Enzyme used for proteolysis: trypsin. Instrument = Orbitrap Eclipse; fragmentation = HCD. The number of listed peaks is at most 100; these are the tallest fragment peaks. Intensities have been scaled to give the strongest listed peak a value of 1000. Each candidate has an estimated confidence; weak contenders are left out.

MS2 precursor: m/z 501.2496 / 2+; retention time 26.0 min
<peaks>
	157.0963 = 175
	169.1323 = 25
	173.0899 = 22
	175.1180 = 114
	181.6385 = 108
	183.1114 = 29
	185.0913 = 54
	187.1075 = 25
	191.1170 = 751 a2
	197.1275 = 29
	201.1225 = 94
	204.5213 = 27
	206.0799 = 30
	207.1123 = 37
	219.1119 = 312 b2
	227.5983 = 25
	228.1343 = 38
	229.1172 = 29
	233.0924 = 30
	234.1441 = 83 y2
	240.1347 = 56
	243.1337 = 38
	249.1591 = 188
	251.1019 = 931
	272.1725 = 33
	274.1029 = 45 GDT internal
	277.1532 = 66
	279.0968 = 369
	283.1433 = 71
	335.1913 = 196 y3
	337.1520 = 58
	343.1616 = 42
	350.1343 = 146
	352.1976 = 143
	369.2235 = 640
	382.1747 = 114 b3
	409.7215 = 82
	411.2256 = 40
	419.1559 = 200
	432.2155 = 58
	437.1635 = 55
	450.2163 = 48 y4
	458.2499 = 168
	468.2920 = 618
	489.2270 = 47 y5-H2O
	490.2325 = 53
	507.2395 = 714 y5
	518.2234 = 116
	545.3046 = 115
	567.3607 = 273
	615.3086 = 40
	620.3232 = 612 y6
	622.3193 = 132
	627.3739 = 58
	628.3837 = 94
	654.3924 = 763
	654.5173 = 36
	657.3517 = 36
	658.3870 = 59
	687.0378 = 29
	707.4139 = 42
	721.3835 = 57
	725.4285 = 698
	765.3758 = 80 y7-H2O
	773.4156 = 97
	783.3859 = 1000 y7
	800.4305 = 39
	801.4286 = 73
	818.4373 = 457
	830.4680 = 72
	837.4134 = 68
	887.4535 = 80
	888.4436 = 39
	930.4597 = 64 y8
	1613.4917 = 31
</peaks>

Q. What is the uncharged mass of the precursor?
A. Neutral mass = 2 × (m/z − 1.00728) = 1000.485 Da.

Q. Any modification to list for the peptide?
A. None to report.

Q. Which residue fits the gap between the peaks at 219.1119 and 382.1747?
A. The gap is 163.0628, which matches tyrosine (Y), residue mass 163.0633.

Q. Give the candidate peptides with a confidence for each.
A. AFYLGDTSK (confidence 0.99)

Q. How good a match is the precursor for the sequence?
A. Error in ppm: -1.9 (calculated m/z 501.2506).

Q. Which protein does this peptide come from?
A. Saccharopepsin (PEP4, P07267), residues 229 to 237.